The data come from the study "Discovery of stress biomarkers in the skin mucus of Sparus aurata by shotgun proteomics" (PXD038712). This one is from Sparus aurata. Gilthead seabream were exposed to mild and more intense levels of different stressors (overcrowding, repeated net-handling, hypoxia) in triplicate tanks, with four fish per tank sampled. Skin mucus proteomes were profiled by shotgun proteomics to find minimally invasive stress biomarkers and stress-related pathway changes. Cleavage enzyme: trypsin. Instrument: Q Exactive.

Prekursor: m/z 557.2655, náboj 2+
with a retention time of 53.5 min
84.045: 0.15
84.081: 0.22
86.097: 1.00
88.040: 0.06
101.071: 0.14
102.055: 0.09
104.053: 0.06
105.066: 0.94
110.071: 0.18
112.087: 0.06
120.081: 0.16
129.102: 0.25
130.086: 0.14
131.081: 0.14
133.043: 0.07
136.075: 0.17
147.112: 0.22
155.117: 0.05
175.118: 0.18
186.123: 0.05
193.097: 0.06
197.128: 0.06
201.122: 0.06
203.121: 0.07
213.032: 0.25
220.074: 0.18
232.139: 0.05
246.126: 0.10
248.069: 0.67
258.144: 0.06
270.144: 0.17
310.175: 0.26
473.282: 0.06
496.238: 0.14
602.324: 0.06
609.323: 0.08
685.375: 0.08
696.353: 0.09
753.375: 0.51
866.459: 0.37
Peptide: SC[+57.0215]LGSLGEYK
Reliability: confident
Could also be: n/a
Chemical formula: C47H76N12O17S | Theoretical neutral mass: 1112.5172 Da | Matched intensity: 61% | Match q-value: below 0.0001 | Protein match: Caspase-6 (CASP6, A0A671WS44) | Organism: Sparus aurata | Measured neutral mass: 1112.516 Da | Residues the ladder does not order: S1-C2, G7-E8
Labelled peaks: {"84.045": "E-H2O immonium", "84.081": "K-NH3 immonium", "86.097": "L/I immonium", "102.055": "E immonium", "129.102": "y1-H2O", "130.086": "y1-NH3", "133.043": "C(cam) immonium", "136.075": "Y immonium", "147.112": "y1", "201.122": "int SL", "220.074": "a2", "248.069": "b2", "258.144": "int LGS", "310.175": "y2", "496.238": "y4", "609.323": "y5", "696.353": "y6", "753.375": "y7", "866.459": "y8"}